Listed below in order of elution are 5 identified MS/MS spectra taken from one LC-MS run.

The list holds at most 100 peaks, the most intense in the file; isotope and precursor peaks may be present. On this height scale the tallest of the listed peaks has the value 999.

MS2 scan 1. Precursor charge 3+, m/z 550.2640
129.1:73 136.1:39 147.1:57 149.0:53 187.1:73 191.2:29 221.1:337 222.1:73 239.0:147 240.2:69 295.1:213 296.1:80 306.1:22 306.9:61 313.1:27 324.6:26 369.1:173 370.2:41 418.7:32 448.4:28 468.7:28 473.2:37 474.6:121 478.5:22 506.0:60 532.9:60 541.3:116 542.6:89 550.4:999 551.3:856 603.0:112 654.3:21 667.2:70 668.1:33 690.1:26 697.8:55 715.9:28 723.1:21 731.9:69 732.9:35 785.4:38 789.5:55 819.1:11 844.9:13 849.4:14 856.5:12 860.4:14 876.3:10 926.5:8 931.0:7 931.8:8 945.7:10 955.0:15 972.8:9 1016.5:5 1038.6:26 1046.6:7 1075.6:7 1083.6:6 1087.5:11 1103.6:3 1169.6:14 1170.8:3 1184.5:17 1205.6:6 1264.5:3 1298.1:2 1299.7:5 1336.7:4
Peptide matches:
  ADEETSSVGREQVNK (confidence 0.90)
Elemental formula: C65H109N21O29 | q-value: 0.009 | Protein: 5-azacytidine-induced protein 2 (Azi2, Q9QYP6) | Protein's organism: Mus musculus | Residues the ladder does not order: S7-G9, R10-N14
Assigned peaks:
129.1,y1-H2O
147.1,y1
187.1,b2
603.0,y11^2
667.2,y12^2
731.9,y13^2
789.5,y14^2
876.3,b9
1016.5,y9
1103.6,y10

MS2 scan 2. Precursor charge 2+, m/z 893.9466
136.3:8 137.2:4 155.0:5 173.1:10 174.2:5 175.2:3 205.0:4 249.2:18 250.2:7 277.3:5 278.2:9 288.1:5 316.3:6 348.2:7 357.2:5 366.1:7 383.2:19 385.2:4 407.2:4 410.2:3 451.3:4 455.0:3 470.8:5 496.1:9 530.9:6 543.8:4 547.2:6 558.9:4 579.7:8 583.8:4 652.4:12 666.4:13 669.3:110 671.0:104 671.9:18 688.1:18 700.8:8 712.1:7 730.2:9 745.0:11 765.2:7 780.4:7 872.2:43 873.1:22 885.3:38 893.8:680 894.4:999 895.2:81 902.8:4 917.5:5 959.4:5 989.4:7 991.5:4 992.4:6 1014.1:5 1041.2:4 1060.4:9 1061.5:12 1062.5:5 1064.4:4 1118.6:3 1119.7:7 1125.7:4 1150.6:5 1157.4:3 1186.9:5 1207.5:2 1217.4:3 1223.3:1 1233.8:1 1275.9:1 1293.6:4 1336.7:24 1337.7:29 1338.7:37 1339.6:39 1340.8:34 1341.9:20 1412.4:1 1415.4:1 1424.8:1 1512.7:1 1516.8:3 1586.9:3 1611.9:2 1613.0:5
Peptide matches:
  RNTTPTGAAPPAGMTSTR (confidence 0.90)
Elemental formula: C72H123N25O26S | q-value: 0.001 | Protein: Microtubule-associated protein 4 (Map4, P27546) | Protein's organism: Mus musculus | Residues the ladder does not order: R1-N2, T3-T6, G7-A9, G13-T15, S16-R18
Assigned peaks:
558.9,y12^2
652.4,y6
671.0,b6
671.9,b6 isotope
885.3,p-H2O^2
917.5,y9
1064.4,b11
1118.6,b12-NH3
1424.8,b15
1516.8,y16

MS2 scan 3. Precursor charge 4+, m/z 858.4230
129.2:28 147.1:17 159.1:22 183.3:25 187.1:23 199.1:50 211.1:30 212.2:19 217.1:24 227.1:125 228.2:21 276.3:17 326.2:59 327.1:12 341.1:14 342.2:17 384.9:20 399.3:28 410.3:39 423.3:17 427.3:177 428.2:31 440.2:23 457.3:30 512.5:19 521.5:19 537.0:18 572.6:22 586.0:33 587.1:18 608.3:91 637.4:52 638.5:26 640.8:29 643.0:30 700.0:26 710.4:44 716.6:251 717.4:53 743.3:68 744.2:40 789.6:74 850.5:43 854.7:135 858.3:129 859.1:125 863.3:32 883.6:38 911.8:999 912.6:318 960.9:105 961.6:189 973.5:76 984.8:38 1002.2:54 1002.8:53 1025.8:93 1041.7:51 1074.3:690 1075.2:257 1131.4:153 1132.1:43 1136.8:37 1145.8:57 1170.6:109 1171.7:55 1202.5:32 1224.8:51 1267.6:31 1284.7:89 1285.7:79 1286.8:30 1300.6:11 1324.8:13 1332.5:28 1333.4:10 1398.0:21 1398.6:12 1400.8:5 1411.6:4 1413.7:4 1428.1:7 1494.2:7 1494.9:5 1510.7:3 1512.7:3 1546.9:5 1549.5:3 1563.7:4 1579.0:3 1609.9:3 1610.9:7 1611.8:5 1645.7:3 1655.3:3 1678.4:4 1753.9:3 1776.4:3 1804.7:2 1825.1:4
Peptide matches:
  KANIPIMDTGENPEVPFPRDMIDLEANFEK (confidence 0.99)
Elemental formula: C151H236N38O49S2 | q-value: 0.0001 | Protein: V-type proton ATPase 116 kDa subunit a 1 (Atp6v0a1, Q9Z1G4) | Protein's organism: Mus musculus | Residues the ladder does not order: K1-I4, P5-I6, T9-G10, P16-F17, P18-D23, L24-E25, A26-K30
Assigned peaks:
129.2,y1-H2O
183.3,b2-NH3
384.9,b7^2
399.3,a4
410.3,b4-NH3
427.3,b4
428.2,b4 isotope
586.0,b11^2
608.3,y5
637.4,b6
638.5,b6 isotope
643.0,b12^2
716.6,y18^3
789.6,y13^2
850.5,y7
883.6,b8
911.8,y15^2
960.9,y16^2
1025.8,y17^2
1041.7,b10
1074.3,y18^2
1131.4,y19^2
1170.6,b11
1171.7,b11 isotope
1267.6,b12-NH3
1284.7,b12
1285.7,b12 isotope
1398.0,y24^2

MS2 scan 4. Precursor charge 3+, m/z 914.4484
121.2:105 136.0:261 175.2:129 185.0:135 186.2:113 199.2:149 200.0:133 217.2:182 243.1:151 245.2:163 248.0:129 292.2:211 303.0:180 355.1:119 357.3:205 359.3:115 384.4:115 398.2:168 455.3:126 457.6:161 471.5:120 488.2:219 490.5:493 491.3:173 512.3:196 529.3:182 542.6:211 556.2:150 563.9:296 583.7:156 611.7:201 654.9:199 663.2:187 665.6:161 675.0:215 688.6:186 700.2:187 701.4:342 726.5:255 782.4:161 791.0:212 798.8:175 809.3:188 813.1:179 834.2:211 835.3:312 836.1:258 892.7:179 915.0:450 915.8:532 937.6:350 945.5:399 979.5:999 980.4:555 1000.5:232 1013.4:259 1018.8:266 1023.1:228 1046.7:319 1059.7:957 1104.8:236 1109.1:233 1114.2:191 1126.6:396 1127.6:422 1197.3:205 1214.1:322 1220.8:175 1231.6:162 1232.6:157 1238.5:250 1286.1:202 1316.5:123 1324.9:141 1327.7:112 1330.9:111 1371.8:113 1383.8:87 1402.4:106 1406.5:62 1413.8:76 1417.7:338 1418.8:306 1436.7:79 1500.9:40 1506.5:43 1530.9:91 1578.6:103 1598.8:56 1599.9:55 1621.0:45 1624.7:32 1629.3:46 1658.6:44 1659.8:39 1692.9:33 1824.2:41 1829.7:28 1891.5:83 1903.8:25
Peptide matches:
  LMNELVINGVQIYQFPTDDDTTSK (confidence 0.90)
Elemental formula: C120H189N29O42S | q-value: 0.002 | Protein: Septin-10 (Septin10, Q8C650) | Protein's organism: Mus musculus | Residues the ladder does not order: L1-M2, L5-V10, Y13-Q14, P16-K24
Assigned peaks:
136.0,Imm-Y
217.2,a2 or y2-NH3
245.2,b2
359.3,b3
488.2,b4
490.5,y9^2
563.9,y10^2
663.2,b12^2
700.2,b6 or y12-H2O^2
979.5,y9
980.4,y9 isotope
1126.6,y10
1127.6,y20^2
1324.9,b12
1417.7,y12
1418.8,y12 isotope
1530.9,y13
1598.8,b14-NH3
1599.9,b14-NH3 isotope
1658.6,y14
1659.8,y14 isotope

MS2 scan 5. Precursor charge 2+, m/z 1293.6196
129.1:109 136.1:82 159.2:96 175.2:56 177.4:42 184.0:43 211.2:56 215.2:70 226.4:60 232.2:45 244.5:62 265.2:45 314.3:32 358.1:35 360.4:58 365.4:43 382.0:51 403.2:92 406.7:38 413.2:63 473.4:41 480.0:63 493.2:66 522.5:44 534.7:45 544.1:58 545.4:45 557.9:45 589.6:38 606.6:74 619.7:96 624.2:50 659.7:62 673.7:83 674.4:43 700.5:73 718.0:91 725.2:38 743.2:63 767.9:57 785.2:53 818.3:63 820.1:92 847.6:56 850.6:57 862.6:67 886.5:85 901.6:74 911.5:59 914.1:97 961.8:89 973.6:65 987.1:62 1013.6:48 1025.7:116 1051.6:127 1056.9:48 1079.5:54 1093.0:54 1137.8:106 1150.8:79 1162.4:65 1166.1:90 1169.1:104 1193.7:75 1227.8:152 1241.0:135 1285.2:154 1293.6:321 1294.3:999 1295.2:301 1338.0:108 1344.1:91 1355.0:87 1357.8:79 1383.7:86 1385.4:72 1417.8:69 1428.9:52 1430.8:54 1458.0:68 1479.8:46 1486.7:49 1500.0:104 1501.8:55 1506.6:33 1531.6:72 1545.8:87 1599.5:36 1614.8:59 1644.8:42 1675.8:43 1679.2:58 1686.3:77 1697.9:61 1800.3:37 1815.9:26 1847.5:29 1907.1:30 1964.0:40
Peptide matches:
  SISDKQQWDAAIYFMEEALQGR (confidence 0.99)
Elemental formula: C114H172N30O37S | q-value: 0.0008 | Residues the ladder does not order: S1-I2, S3-D4, K5-W8, D9-Y13, F14-E17
Assigned peaks:
136.1,Imm-Y
159.2,Imm-W
175.2,y1
232.2,y2
360.4,y3
403.2,b4
473.4,y4
544.1,y5
973.6,b8
1193.7,y20^2
1506.6,b13

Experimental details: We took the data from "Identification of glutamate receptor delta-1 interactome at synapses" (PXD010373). In terms of species, the sample is from Mus musculus. Experimental condition: strain: Swiss; material: brain synaptic membrane fraction; time: postnatal day 15; extract: immunoprecipitation, on-bead tryptic digest. The sample was digested using trypsin. Spectra were acquired by HCD fragmentation; the instrument was Orbitrap Fusion Lumos. Expect fragment mass errors of up to 0.5 m/z.